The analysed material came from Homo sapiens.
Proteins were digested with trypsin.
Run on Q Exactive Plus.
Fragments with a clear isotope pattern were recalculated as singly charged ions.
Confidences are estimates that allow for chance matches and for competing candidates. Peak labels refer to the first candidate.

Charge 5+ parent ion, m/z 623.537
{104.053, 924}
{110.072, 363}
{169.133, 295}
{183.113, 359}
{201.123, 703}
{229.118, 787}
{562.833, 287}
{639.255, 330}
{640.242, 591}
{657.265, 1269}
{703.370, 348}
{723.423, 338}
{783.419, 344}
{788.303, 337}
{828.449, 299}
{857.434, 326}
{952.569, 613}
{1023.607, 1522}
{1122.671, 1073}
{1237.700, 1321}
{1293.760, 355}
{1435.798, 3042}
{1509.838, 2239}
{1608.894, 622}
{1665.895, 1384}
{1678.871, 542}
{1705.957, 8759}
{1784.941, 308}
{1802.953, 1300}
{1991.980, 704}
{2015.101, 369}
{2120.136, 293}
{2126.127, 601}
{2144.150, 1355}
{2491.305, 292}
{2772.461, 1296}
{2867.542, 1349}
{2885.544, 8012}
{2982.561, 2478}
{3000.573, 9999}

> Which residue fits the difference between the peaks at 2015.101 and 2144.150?
Difference 129.049, in line with glutamate (E) (residue mass 129.043).

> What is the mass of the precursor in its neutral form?
M = (m/z − 1.00728) × 5 = 3112.649 Da.

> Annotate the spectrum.
mz,ion
110.07,immonium H
201.12,a2
229.12,b2
857.43,b7
952.57,y8
1023.61,y9
1122.67,y10
1237.70,y11
1435.80,y13
1665.90,y15
1678.87,b14
1784.94,y16-H2O
1802.95,y16
1991.98,b17
2015.10,y18
2126.13,y19-H2O
2144.15,y19
2772.46,y24
2867.54,y25-H2O
2885.54,y25
2982.56,y26-H2O
3000.57,y26

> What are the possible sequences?
- LDLERETIELVHTEPTDVAQLPSRVPR - 0.99

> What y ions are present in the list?
y8, y9, y10, y11, y13, y15, y16, y18, y19, y24, y25 and y26.

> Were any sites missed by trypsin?
2, namely after R5 and R24.

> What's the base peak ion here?
That peak, m/z 3000.573, is y26: the last 26 residues (DLERETIELVHTEPTDVAQLPSRVPR), charge 1+.

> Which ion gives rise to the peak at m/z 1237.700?
You are looking at y11 at m/z 1237.700, which corresponds to the last 11 residues (DVAQLPSRVPR), charge 1+.